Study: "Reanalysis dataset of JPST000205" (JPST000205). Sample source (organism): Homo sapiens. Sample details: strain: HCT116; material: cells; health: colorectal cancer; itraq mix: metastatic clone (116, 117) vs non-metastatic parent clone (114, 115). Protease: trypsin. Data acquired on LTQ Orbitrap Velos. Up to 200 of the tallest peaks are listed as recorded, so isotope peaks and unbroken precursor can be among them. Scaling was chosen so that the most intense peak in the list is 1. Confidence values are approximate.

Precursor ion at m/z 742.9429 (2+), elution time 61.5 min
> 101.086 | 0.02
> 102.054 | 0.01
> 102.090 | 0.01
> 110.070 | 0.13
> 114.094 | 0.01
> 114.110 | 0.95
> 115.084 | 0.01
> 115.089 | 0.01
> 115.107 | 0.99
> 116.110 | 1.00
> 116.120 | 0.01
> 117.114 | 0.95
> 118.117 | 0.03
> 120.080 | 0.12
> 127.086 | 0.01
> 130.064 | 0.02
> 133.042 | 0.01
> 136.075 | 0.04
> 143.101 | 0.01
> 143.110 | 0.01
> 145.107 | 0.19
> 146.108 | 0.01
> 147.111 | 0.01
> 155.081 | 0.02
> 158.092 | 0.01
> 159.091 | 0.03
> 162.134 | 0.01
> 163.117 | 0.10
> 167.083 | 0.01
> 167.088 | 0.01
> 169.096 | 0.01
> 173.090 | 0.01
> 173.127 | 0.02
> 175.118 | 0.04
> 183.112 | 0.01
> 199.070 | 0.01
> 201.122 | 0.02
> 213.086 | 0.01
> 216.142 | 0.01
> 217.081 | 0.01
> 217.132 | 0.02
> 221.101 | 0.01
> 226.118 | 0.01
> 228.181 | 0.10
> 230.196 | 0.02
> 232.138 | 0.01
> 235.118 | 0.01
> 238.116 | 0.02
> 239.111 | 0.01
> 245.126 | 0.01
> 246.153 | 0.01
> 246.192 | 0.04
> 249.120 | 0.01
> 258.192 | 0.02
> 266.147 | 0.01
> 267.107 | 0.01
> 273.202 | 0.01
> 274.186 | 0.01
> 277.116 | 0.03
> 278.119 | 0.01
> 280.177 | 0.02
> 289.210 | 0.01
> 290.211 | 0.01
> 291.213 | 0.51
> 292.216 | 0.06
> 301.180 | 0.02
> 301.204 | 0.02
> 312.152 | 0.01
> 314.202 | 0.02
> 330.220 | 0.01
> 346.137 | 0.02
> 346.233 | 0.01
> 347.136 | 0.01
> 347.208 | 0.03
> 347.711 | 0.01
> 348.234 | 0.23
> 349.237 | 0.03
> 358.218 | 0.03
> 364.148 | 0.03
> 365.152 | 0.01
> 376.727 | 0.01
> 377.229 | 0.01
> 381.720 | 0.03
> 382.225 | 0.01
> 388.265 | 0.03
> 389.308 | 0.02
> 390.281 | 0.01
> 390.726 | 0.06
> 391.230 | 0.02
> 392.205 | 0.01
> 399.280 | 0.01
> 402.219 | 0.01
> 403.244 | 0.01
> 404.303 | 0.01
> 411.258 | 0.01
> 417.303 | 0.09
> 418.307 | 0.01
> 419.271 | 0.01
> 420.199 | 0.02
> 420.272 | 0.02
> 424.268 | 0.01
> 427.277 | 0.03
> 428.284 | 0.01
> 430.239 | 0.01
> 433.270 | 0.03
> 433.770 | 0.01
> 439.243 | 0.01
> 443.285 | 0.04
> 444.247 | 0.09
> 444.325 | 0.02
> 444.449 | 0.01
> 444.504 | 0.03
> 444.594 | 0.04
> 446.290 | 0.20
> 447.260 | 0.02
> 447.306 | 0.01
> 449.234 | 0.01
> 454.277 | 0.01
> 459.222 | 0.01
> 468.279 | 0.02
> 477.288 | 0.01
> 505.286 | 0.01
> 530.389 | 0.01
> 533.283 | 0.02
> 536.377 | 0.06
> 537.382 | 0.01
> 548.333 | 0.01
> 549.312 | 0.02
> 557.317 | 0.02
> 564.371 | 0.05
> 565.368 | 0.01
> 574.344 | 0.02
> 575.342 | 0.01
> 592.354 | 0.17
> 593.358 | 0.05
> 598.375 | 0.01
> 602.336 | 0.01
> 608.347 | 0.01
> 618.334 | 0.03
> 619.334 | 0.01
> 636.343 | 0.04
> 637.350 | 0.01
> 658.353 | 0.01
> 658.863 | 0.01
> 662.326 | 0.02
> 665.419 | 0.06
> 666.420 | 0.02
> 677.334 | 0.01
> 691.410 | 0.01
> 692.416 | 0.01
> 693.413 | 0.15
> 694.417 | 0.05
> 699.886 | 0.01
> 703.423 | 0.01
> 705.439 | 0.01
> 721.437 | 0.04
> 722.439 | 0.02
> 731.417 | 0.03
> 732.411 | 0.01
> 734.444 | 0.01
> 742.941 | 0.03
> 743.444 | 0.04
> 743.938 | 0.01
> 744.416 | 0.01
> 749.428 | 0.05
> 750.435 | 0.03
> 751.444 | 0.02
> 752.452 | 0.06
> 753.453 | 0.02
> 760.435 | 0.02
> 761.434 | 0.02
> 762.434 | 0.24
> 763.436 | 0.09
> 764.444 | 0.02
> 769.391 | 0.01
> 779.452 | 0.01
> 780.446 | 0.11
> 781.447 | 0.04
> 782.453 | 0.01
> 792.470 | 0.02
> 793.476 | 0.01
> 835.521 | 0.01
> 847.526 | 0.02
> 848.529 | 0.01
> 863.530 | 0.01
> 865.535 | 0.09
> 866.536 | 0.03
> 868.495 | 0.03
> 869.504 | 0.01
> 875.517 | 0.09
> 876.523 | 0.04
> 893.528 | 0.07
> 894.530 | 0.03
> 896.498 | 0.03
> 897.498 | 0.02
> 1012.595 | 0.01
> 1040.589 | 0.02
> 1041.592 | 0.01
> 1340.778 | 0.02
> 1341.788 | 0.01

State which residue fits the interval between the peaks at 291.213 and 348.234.
The residue mass of glycine (G) is 57.021, which matches the gap of 57.021.

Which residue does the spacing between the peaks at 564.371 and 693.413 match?
The step is 129.042; glutamate (E) has residue mass 129.043 and matches it.

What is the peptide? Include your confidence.
* [iTRAQ4plex]-K[iTRAQ4plex]FESLFPGK[iTRAQ4plex], almost certain

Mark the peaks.
291.213 (y1) | 348.234 (y2) | 592.354 (y4) | 705.439 (y5) | 792.470 (y6) | 417.303 (b1) | 564.371 (b2) | 693.413 (b3) | 780.446 (b4) | 390.726 (b4++) | 893.528 (b5) | 1040.589 (b6) | 273.202 (y1-H2O) | 274.186 (y1-NH3) | 330.220 (y2-H2O) | 427.277 (y3-H2O) | 574.344 (y4-H2O) | 762.434 (b4-H2O) | 381.720 (b4-H2O++) | 875.517 (b5-H2O) | 389.308 (a1) | 536.377 (a2) | 665.419 (a3) | 752.452 (a4) | 865.535 (a5) | 1012.595 (a6) | 742.941 (prec++) | 127.086 (internal-PG-CO) | 155.081 (internal-PG) | 173.127 (internal-SL-CO) | 183.112 (internal-SL-H2O) | 199.070 (internal-ES-H2O) | 201.122 (internal-SL) | 217.081 (internal-ES) | 217.132 (internal-FP-CO) | 245.126 (internal-FP) | 249.120 (internal-FE-CO) | 277.116 (internal-FE) | 346.137 (internal-FES-H2O) | 364.148 (internal-FES) | 102.054 (imm E) | 120.080 (imm F) | 145.107 (whole tag) | 114.110 (reporter) | 115.107 (reporter) | 116.110 (reporter) | 116.120 (reporter) | 117.114 (reporter) | 118.117 (reporter M+1) | 146.108 (whole tag M+1) | 278.119 (internal-FE M+1) | 292.216 (y1 M+1) | 347.136 (internal-FES-H2O M+1) | 349.237 (y2 M+1) | 365.152 (internal-FES M+1) | 382.225 (b4-H2O++ M+1) | 391.230 (b4++ M+1) | 418.307 (b1 M+1) | 428.284 (y3-H2O M+1) | 537.382 (a2 M+1) | 565.368 (b2 M+1) | 575.342 (y4-H2O M+1) | 593.358 (y4 M+1) | 666.420 (a3 M+1) | 694.417 (b3 M+1) | 743.444 (prec++ M+1) | 743.938 (prec++ M+2) | 753.453 (a4 M+1) | 763.436 (b4-H2O M+1) | 764.444 (b4-H2O M+2) | 781.447 (b4 M+1) | 782.453 (b4 M+2) | 793.476 (y6 M+1) | 866.536 (a5 M+1) | 876.523 (b5-H2O M+1) | 894.530 (b5 M+1) | 1041.592 (b6 M+1)

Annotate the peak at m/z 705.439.
Identity of m/z 705.439: y5 - the last 5 residues (LFPGK), charge 1+.

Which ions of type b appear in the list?
b1, b2, b3, b4, b5 and b6.